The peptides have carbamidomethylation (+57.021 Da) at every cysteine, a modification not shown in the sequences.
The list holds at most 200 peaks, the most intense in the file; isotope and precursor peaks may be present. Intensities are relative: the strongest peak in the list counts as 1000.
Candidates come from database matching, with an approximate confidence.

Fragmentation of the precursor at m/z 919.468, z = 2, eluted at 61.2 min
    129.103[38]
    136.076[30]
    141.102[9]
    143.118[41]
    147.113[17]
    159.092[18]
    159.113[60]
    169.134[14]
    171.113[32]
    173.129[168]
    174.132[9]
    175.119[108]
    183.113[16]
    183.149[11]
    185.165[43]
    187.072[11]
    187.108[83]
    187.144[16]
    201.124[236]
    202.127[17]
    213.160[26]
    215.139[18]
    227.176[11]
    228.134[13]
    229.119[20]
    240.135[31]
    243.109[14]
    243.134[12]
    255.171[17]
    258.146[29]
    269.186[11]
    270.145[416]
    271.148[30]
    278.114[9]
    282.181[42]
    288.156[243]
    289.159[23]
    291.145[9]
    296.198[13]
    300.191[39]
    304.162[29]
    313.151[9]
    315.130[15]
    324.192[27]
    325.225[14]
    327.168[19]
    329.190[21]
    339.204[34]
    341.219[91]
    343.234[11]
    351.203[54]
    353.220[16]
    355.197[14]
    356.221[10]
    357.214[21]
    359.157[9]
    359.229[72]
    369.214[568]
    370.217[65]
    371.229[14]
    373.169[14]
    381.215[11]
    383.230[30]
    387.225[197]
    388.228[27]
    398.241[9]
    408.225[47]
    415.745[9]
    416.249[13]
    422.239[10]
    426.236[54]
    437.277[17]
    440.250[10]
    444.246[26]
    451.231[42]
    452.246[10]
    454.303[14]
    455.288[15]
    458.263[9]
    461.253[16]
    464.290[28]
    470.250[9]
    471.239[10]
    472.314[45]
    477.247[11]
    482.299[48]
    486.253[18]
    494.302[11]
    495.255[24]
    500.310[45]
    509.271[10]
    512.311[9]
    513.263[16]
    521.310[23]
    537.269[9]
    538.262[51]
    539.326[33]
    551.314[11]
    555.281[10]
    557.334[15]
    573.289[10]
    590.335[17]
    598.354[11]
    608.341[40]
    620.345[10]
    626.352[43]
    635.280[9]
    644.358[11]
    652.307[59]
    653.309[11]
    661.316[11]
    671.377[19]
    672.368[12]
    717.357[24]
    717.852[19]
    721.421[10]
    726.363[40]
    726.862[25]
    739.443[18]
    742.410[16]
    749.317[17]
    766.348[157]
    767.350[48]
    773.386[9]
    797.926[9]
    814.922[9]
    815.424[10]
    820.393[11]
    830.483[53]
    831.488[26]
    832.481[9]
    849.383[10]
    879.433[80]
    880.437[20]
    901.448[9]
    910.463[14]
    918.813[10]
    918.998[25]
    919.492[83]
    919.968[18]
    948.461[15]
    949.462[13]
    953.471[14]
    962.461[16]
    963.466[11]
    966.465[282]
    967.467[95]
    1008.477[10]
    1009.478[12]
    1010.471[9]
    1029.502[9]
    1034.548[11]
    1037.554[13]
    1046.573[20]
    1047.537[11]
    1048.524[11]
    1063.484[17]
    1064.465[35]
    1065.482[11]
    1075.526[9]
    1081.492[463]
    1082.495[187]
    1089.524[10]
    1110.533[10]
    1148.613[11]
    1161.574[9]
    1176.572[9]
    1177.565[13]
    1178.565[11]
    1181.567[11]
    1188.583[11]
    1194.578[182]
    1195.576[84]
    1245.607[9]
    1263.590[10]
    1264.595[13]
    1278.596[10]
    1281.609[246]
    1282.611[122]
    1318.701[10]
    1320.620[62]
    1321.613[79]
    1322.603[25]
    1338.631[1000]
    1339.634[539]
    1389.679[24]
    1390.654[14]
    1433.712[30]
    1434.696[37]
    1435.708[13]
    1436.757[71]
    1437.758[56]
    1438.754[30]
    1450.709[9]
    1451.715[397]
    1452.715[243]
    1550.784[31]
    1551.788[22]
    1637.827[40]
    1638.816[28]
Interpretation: SLSVIGSIDSLNNSFER
Conf.: near certain
Close rivals: nothing close
Molecular formula: C78H128N22O29; Intensity explained: 79%; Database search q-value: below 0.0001; Taxon: Photorhabdus laumondii; Observed mass: 1836.921 Da; Order not fixed by the main ion series: S1-L2
Annotated peaks:
ion	m/z
IG-CO internal	143.118
SV-CO internal	159.113
IG internal	171.113
a2	173.129
a2 isotope	174.132
y1	175.119
b2-H2O	183.113
VI-CO internal	185.165
SV internal	187.108
b2	201.124
b2 isotope	202.127
VI internal	213.160
LN internal	228.134
ID internal	229.119
IGS-H2O internal	240.135
IGS internal	258.146
b3-H2O	270.145
b3-H2O isotope	271.148
LSV-H2O internal	282.181
b3	288.156
b3 isotope	289.159
LSV internal	300.191
y2	304.162
SVIG internal	357.214
a4	359.229
b4-H2O	369.214
b4-H2O isotope	370.217
IGSI internal	371.229
GSID internal	373.169
b4	387.225
b4 isotope	388.228
y3	451.231
a5	472.314
b5-H2O	482.299
b5	500.310
y4	538.262
b6	557.334
b7-H2O	626.352
y5-NH3	635.280
b7	644.358
y5	652.307
y5 isotope	653.309
y13-H2O++	717.357
y13-H2O++ isotope	717.852
y13++	726.363
y13++ isotope	726.862
b8-H2O	739.443
y6-NH3	749.317
y6	766.348
y6 isotope	767.350
y7	879.433
y7 isotope	880.437
precursor-H2O++	910.463
y8-H2O	948.461
y8-H2O isotope	949.462
y8	966.465
y8 isotope	967.467
y9-H2O	1063.484
y9-NH3	1064.465
y9-NH3 isotope	1065.482
y9	1081.492
y9 isotope	1082.495
y10-H2O	1176.572
y10-H2O isotope	1177.565
y10-H2O 2nd isotope	1178.565
y10	1194.578
y10 isotope	1195.576
y11-H2O	1263.590
y11-H2O isotope	1264.595
y11	1281.609
y11 isotope	1282.611
y12-H2O	1320.620
y12-NH3	1321.613
y12-NH3 isotope	1322.603
y12	1338.631
y12 isotope	1339.634
y13-H2O	1433.712
y13-NH3	1434.696
y13-NH3 isotope	1435.708
y13	1451.715
y13 isotope	1452.715
y14	1550.784
y14 isotope	1551.788
y15	1637.827
y15 isotope	1638.816

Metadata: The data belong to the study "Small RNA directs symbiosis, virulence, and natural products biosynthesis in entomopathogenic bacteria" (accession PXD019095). The sample originates from Photorhabdus laumondii. Enzymatic digestion was performed using trypsin. Spectra were acquired on Q Exactive.